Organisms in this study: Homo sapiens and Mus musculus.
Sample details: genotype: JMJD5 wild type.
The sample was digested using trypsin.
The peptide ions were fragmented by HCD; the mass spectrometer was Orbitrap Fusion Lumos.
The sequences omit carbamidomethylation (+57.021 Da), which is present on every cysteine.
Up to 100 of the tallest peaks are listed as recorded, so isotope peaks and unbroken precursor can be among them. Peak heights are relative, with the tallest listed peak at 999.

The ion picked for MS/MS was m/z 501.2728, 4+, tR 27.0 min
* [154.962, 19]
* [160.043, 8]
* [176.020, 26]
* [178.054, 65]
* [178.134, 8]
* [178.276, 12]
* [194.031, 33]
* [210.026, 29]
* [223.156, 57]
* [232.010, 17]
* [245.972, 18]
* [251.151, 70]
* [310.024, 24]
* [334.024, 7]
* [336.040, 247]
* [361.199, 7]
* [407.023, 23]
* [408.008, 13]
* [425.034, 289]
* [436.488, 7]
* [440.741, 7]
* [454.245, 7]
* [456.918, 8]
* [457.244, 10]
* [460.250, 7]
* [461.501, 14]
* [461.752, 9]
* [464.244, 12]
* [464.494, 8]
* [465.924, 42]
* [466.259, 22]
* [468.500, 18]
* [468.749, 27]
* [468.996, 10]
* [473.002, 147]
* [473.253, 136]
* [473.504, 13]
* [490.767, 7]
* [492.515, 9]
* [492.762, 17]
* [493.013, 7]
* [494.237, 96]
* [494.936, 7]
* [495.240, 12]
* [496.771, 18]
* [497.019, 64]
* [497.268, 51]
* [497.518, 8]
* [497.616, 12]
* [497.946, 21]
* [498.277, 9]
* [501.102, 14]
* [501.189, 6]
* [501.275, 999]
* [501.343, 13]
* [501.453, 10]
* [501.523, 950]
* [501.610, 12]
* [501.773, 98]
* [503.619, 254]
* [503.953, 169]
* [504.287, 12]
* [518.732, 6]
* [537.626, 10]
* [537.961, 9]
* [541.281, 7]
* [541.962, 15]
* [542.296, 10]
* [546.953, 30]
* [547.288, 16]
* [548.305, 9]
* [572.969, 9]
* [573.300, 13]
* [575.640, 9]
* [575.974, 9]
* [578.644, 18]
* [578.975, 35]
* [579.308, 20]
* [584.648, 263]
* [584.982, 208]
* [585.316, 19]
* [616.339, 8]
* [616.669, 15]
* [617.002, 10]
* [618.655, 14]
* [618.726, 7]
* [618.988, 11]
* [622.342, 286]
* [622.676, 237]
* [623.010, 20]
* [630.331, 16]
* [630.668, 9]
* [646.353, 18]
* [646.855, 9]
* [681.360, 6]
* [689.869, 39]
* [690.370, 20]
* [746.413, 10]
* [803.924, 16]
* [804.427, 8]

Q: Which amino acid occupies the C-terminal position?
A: That is leucine or isoleucine (L/I).

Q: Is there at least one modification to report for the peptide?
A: No modification to report.

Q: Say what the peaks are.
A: 223.156 a2; 251.151 b2; 361.199 b3-H2O; 454.245 b8²⁺; 465.924 y12³⁺; 466.259 y12³⁺ 13C; 494.237 b4; 495.240 b4 13C; 496.771 parent-H2O⁴⁺; 497.019 parent-NH3⁴⁺; 497.268 parent-NH3⁴⁺ 13C; 497.518 parent-NH3⁴⁺ 13C2; 497.616 b13³⁺; 497.946 b13³⁺ 13C; 498.277 b13³⁺ 13C2; 501.275 parent⁴⁺; 501.523 parent⁴⁺ 13C; 501.773 parent⁴⁺ 13C2; 503.619 y13³⁺; 503.953 y13³⁺ 13C; 504.287 y13³⁺ 13C2; 541.962 y14³⁺; 542.296 y14³⁺ 13C; 548.305 y9²⁺; 584.648 y15³⁺; 584.982 y15³⁺ 13C; 585.316 y15³⁺ 13C2; 622.342 y16³⁺; 622.676 y16³⁺ 13C; 623.010 y16³⁺ 13C2; 646.353 y11-NH3²⁺; 646.855 y11-NH3²⁺ 13C; 689.869 y12-NH3²⁺; 690.370 y12-NH3²⁺ 13C; 746.413 y13-NH3²⁺; 803.924 y14-NH3²⁺; 804.427 y14-NH3²⁺ 13C

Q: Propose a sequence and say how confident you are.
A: HLQDLSGRISRARHNEL - near certain

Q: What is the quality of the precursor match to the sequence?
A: Referenced to the computed m/z of 501.2727, the error is +0.2 ppm.

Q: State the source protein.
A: Alpha-2-macroglobulin receptor-associated protein (LRPAP1, P30533, Homo sapiens), residues 341 to 357.